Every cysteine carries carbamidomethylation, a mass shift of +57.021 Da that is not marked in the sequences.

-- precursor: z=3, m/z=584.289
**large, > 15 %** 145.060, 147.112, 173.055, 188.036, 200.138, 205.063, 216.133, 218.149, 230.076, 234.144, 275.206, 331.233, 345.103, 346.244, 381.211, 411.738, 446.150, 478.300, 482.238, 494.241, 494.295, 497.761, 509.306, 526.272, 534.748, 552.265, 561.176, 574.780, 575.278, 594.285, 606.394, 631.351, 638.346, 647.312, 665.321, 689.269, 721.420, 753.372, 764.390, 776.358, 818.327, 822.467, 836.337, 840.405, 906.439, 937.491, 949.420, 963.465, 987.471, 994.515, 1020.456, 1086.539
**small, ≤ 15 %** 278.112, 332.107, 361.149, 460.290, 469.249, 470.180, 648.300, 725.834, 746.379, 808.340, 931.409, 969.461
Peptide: SKYNTAVFSDEYAKK (0.99)
Mods: none; Formula: C79H119N19O26; Theoretical neutral mass: 1749.8574 Da; Share of listed intensity explained: 31%; Bonds covered: 11 of 14; Organism: Flavobacterium johnsoniae; Order taken from the database: S1-K2, Y3-T5
Fragment annotation: 147.11 y1, 216.13 b2, 275.21 y2, 332.11 internal SDE, 346.24 y3, 494.24 y8++, 509.31 y4, 594.29 b5, 638.35 y5, 647.31 b6-H2O, 648.30 b6-NH3, 665.32 b6, 746.38 b7-H2O, 753.37 y6, 764.39 b7, 840.41 y7, 969.46 y8-H2O, 987.47 y8, 1086.54 y9
Likely also present: DGGDTDKFLAK [z=2] - 173.06 b2, 218.15 y2, 230.08 b3, 331.23 y3, 345.10 b4, 446.15 b5, 478.30 y4, 561.18 b6, 606.39 y5, 689.27 b7, 721.42 y6, 822.47 y7, 836.34 b8, 937.49 y8, 949.42 b9, 994.52 y9, 1020.46 b10

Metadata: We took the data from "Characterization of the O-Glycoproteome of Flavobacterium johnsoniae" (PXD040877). This one is from Flavobacterium johnsoniae UW101. Recorded for this sample: strain: UW101; material: soluble fraction; extract: SDS-PAGE gel bands, trypsin digest. Digestion protease: trypsin. The data come from Orbitrap Fusion Lumos.